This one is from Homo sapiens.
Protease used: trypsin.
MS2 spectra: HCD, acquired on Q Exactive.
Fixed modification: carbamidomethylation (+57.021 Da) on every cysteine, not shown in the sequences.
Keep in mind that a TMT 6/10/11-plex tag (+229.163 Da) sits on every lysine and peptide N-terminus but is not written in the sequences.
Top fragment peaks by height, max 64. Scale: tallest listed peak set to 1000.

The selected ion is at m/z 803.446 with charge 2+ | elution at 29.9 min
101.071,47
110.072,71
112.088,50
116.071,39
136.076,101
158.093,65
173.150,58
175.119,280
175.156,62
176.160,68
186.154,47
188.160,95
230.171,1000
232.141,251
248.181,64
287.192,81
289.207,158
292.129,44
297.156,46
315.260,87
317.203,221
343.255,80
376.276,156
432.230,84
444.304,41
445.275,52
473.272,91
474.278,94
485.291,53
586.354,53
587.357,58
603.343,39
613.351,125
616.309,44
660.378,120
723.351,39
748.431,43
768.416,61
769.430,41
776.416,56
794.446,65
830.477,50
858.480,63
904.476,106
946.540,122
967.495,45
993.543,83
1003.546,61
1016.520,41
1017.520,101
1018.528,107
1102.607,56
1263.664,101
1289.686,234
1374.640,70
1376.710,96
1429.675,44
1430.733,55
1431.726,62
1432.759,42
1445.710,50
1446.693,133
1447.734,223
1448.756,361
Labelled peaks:
101.071  immonium Q
112.088  immonium R-NH3
136.076  immonium Y
158.093  y1-NH3
175.119  y1
230.171  whole tag
289.207  a1
297.156  internal PAQ
317.203  b1
485.291  b3
603.343  y5
613.351  b4
776.416  b5
794.446  parent-H2O^2+
830.477  y7
904.476  b6
993.543  y8
1003.546  b7
1102.607  b8
1289.686  y11
Top candidate: SPAQYQVVLSER, 99%
PTMs: only the fixed ones
Molecular formula: C68[13C]4H117N18[15N]O22
Theoretical neutral mass: 1604.8725 Da
Matched intensity: 44%
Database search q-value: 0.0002
Source protein: Nicotinate phosphoribosyltransferase (NAPRT, Q6XQN6)
Taxon: Homo sapiens
Observed mass: 1604.877 Da
Residues whose order the peaks leave open: P2-A3, L9-E11